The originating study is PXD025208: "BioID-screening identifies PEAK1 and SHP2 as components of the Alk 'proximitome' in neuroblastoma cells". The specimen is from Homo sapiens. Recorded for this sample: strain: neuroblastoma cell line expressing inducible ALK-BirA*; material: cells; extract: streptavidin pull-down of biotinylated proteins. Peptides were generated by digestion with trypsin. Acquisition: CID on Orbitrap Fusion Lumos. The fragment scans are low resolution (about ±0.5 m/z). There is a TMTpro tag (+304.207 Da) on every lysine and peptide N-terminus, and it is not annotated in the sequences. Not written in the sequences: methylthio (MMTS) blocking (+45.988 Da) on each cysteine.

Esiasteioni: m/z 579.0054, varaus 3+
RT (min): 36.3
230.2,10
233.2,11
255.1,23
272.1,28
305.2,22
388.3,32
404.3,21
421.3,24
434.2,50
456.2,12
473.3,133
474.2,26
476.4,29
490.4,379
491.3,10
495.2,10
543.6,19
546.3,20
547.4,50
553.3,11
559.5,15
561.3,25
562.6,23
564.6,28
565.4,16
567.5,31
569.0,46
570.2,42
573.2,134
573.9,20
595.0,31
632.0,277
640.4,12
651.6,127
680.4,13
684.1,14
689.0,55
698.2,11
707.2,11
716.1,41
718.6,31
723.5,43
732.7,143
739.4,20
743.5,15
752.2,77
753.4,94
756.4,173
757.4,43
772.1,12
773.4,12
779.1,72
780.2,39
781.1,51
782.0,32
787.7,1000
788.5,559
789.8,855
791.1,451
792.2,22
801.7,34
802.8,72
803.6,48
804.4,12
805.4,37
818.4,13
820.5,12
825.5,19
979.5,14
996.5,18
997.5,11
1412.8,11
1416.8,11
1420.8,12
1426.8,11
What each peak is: 272.1 (y2) | 473.3 (y4) | 756.4 (y7) | 595.0 (y8++) | 651.6 (y9++) | 434.2 (b1) | 547.4 (b2) | 490.4 (b3++) | 567.5 (b5++) | 632.0 (b6++) | 689.0 (b7++) | 732.7 (b8++) | 781.1 (b9++) | 255.1 (y2-NH3) | 739.4 (y7-NH3) | 723.5 (b8-H2O++) | 573.2 (parent-H2O+++) | 474.2 (y4 iso1) | 757.4 (y7 iso1)
Ranked matches: {"ELKPGENSPR": 0.99}
Modified residues: only the fixed ones
Monoisotopic mass: 1733.9921 Da
Error: +1.3 ppm
Cleavages seen: 8 of 9
Taxon: Homo sapiens
Observed mass: 1733.994 Da
Residues the ladder does not order: P4-G5